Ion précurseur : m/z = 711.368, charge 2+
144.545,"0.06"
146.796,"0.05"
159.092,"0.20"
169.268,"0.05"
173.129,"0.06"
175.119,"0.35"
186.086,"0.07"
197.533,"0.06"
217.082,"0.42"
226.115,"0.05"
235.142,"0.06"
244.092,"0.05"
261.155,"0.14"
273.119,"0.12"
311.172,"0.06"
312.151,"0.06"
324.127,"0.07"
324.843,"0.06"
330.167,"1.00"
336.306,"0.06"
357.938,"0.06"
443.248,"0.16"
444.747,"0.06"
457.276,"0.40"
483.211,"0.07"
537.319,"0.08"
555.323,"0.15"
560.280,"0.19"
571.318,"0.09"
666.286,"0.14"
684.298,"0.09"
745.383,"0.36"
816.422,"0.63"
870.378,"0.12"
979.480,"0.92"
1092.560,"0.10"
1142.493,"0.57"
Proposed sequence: TDLLYASSNPVNK
Est. probability: 0.99
Modified residues: none
Calculated monoisotopic mass: 1420.7198 Da
Intensity explained: 60%
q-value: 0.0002
From protein: glutamate synthase (NADH) (CELE_W07E11.1, K8F7V7)
Residues: 1234-1246
Residues whose order the peaks leave open: T1-D2, P10-V11, N12-K13
Peak assignments: [(261.155, "y2"), (457.276, "y4"), (571.318, "y5"), (745.383, "y7"), (816.422, "y8"), (979.480, "y9"), (1092.560, "y10"), (217.082, "b2"), (330.167, "b3"), (443.248, "b4"), (312.151, "b3-H2O"), (311.172, "int NPV")]

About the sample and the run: The biological material was derived from Caenorhabditis elegans. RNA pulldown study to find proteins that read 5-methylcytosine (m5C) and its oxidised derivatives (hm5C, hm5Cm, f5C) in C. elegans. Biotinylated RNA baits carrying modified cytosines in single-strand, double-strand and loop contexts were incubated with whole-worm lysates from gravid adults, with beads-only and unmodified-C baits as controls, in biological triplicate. Experimental condition: material: whole worm lysate, RNA bait pulldown; time: gravid adult; medium: NGM plates with E. coli HB101. Digestion was done with trypsin. MS used: Q Exactive. Peaks come from MaxQuant's processed lists, in which most multiply charged fragments are given as 1+.